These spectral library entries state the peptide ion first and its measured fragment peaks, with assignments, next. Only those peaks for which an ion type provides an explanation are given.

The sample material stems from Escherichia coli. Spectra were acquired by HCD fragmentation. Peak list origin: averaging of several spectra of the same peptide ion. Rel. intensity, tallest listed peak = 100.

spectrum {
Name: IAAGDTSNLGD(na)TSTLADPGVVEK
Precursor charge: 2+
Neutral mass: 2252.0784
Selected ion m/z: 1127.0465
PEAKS
129.1023 -> I=21 <y1-18>
130.0864 -> I=14 <y1-17>
143.0816 -> I=5 <AA internal>
147.1130 -> I=31 <y1>
155.0817 -> I=38 <PG internal>
157.1337 -> I=24 <a2>
185.1286 -> I=44 <b2>
201.1236 -> I=8 <VE-28 internal>
213.0873 -> I=6 <DP internal>
229.1182 -> I=9 <VE internal>
244.0932 -> I=9 <AGD internal>
254.1501 -> I=61 <PGV internal>
256.1660 -> I=10 <b3>
258.1449 -> I=37 <y2-18>
270.1087 -> I=11 <DPG internal>
274.1037 -> I=6 <GDT internal>
276.1555 -> I=32 <y2>
315.1306 -> I=10 <AAGD internal>
345.1411 -> I=7 <AGDT internal>
353.2182 -> I=23 <PGVV internal>
369.1778 -> I=6 <DPGV internal>
375.2240 -> I=44 <y3>
428.2141 -> I=6 <b5>
474.2927 -> I=7 <y4>
482.2615 -> I=16 <PGVVE internal>
531.3141 -> I=8 <y5>
610.3577 -> I=7 <y6-18>
628.3667 -> I=100 <y6>
730.3366 -> I=5 <b8>
1037.4491 -> I=28 <b11>
1410.6711 -> I=13 <y14>
1411.6700 -> I=13 <y14 13C>
1482.7092 -> I=9 <a16>
1510.7059 -> I=8 <b16>
1607.7246 -> I=8 <b17-18>
1608.7173 -> I=9 <b17-18 13C>
1625.7258 -> I=83 <b17>
}
Match confidence: 0.99

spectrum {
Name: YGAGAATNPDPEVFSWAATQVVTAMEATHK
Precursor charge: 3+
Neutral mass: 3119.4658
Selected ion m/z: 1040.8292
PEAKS
284.1716 -> I=17 <y2>
327.1295 -> I=55 <NPD internal>
463.2296 -> I=19 <a6>
491.2254 -> I=22 <b6>
538.2512 -> I=17 <PDPEV internal>
688.3043 -> I=18 <b8-18>
689.2935 -> I=21 <b8-17>
706.3157 -> I=28 <b8>
716.3365 -> I=32 <y6>
787.3737 -> I=31 <y7>
888.4258 -> I=74 <y8>
918.3961 -> I=29 <b10>
987.4944 -> I=100 <y9>
1086.5618 -> I=65 <y10>
1197.5833 -> I=22 <y11-17>
1199.5815 -> I=18 <y22-17^2>
1208.0890 -> I=27 <y22^2>
1214.6198 -> I=38 <y11>
1243.5623 -> I=40 <b13>
1315.6665 -> I=85 <y12>
1386.7041 -> I=51 <y13>
1390.6354 -> I=18 <b14>
1457.7422 -> I=35 <y14>
1459.6622 -> I=40 <b15-18>
1477.6506 -> I=22 <b15>
}
Match confidence: 0.99

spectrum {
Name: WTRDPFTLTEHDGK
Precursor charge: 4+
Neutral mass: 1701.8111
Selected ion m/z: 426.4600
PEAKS
120.0812 -> I=100 <immonium F>
129.1027 -> I=34 <y1-18>
130.0866 -> I=12 <y1-17>
147.1131 -> I=17 <y1>
159.0920 -> I=82 <immonium W>
186.1241 -> I=10 <y2-18>
204.1347 -> I=35 <y2>
253.0936 -> I=28 <HD internal>
267.1096 -> I=6 <EH internal>
271.6219 -> I=36 <b4-17^2>
280.1337 -> I=6 <b4^2>
319.1616 -> I=21 <y3>
343.6595 -> I=8 <y6^2>
368.1571 -> I=9 <TEH internal>
373.1834 -> I=32 <TRD internal>
382.1363 -> I=6 <EHD internal>
400.2020 -> I=7 <y7^2>
438.2098 -> I=9 <y4-18>
456.2210 -> I=39 <y4>
470.2369 -> I=13 <TRDP internal>
483.1841 -> I=15 <TEHD internal>
542.2347 -> I=26 <b4-17>
559.2635 -> I=14 <b4>
567.2530 -> I=11 <y5-18>
585.2633 -> I=21 <y5>
656.3158 -> I=9 <b5>
668.3009 -> I=9 <y6-18>
686.3116 -> I=72 <y6>
786.3592 -> I=7 <b6-17>
799.3959 -> I=20 <y7>
900.4432 -> I=13 <y8>
}
Match confidence: 0.99

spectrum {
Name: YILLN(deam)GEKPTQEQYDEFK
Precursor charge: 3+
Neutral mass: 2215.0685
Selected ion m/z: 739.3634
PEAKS
249.1589 -> I=100 <a2>
277.1536 -> I=58 <b2>
294.1802 -> I=16 <y2>
302.0973 -> I=9 <N(deam)GE internal>
390.2376 -> I=14 <b3>
405.2126 -> I=5 <y3-18>
415.1816 -> I=7 <LN(deam)GE internal>
423.2228 -> I=5 <y3>
538.2495 -> I=6 <y4>
701.3119 -> I=7 <y5>
706.8358 -> I=8 <y11^2>
799.8674 -> I=16 <y13^2>
829.3689 -> I=5 <y6>
848.8753 -> I=8 <y14-17^2>
857.3802 -> I=34 <y14^2>
913.9229 -> I=23 <y15^2>
958.4115 -> I=6 <y7>
970.4645 -> I=27 <y16^2>
1187.5197 -> I=4 <y9>
1284.5699 -> I=50 <y10>
}
Match confidence: 0.99